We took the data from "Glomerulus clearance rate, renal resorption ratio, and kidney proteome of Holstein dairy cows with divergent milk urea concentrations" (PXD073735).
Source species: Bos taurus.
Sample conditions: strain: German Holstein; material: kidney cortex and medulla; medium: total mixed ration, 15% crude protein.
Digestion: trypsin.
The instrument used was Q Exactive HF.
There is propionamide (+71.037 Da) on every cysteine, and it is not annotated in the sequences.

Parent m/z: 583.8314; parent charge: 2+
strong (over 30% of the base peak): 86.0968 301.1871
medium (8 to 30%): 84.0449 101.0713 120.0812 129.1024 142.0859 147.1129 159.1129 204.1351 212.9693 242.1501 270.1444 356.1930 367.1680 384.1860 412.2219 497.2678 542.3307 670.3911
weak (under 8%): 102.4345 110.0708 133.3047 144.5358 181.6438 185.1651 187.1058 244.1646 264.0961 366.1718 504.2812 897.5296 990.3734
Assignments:
mz,ion
301.1871,y3
86.0968,immonium L/I
270.1444,b2
384.1860,b3
129.1024,y1-H2O
670.3911,y6
204.1351,y2
497.2678,b4
101.0713,immonium Q
542.3307,y5
147.1129,y1
242.1501,a2
356.1930,a3
412.2219,y4-NH3
367.1680,b3-NH3
84.0449,immonium Q-NH3
142.0859,b1
366.1718,b3-H2O
897.5296,y8
187.1058,y2-NH3
Peptide call: (+27.99)-LQNLQLQPGK
Chance of being right: 0.90
PTMs: formylation on the N-terminus
Formula: C51H87N15O16
Monoisotopic mass: 1165.6455 Da
Cleavages seen: 8 of 9
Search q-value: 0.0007
Protein: Sterol carrier protein 2 (SCP2, P07857)
Protein positions: 531-540
Taxon: Bos taurus
Precursor neutral mass: 1165.648 Da
Stretches of unproven order: L6-Q7